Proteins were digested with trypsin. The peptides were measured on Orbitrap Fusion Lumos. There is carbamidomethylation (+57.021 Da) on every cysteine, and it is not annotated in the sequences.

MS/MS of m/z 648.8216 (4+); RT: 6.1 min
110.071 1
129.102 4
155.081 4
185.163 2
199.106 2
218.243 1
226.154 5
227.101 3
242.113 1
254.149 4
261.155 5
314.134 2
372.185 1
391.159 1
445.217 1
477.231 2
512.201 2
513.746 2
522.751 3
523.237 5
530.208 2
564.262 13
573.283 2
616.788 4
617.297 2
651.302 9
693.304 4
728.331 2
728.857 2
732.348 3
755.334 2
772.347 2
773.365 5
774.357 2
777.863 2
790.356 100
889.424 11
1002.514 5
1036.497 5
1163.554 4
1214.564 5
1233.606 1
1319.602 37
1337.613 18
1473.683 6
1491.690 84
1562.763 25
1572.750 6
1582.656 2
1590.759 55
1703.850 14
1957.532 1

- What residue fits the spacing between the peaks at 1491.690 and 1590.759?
  The interval measures 99.069 and matches valine (V), residue mass 99.068.

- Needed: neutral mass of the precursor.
  Taking the proton mass 1.00728 off the m/z and then multiplying by 4 gives 2591.257 Da.

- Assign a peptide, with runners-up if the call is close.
  HRNDHLTSTTSSPGVIVPESSENK
Match probability: 99%

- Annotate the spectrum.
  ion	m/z
y2	261.155
y4	477.231
y5	564.262
y6	693.304
y7	790.356
y8	889.424
y8^2	445.217
y9	1002.514
b4	523.237
b10	1163.554
b12	1337.613
b14	1491.690
b15	1590.759
b16	1703.850
y1-H2O	129.102
y3-H2O	372.185
y7-H2O	772.347
b9-H2O^2	522.751
b11-H2O^2	616.788
b12-H2O	1319.602
b14-H2O	1473.683
b15-H2O	1572.750
b23-H2O^2	1214.564
a15	1562.763
int PG	155.081
int PE-CO	199.106
int PE	227.101
int SPG	242.113
int PGV	254.149
int PES	314.134
int PESSE	530.208
imm(H)	110.071

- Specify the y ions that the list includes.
  y2, y4, y5, y6, y7, y8 and y9.

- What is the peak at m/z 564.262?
  m/z 564.262 is identified as y5, representing the last 5 residues (SSENK), charge 1+.